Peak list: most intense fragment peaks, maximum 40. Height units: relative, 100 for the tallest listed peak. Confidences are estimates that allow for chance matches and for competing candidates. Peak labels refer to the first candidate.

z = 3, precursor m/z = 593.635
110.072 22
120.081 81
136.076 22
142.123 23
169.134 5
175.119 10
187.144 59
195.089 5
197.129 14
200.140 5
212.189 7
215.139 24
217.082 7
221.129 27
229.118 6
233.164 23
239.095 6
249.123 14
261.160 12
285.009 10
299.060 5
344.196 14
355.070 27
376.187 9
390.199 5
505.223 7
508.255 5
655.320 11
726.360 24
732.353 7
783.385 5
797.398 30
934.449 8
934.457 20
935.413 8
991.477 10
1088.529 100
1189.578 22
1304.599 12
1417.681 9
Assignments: 175.119 y1 | 508.255 y4 | 655.320 y5 | 726.360 y6 | 797.398 y7 | 934.457 y8 | 991.477 y9 | 1088.529 y10 | 1189.578 y11 | 1304.599 y12 | 1417.681 y13 | 215.139 b2 | 390.199 y7-H2O^2 | 197.129 b2-H2O | 344.196 b3-H2O | 187.144 a2 | 195.089 int. GH | 217.082 int. DT | 221.129 int. TF-CO | 229.118 int. LD | 233.164 int. FL-CO | 249.123 int. TF | 261.160 int. FL | 376.187 int. FLD | 110.072 immonium H | 120.081 immonium F
Ranking:
  ITFLDTPGHAAFTTMR: 99%
Formula: C80H123N21O23S | Intensity explained: 80% | Backbone bonds with an ion: 12 of 15 | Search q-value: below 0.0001 | Protein match: Translation initiation factor IF-2 (infB, P17889) | Residues: 268-283 | Residues whose order the peaks leave open: I1-T2, T13-M15

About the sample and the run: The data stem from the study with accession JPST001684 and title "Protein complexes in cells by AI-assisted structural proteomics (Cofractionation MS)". Origin (species): Bacillus subtilis subsp. subtilis str. 168. Conditions of this sample: strain: 168. The digesting enzyme was trypsin. Which instrument? Q Exactive.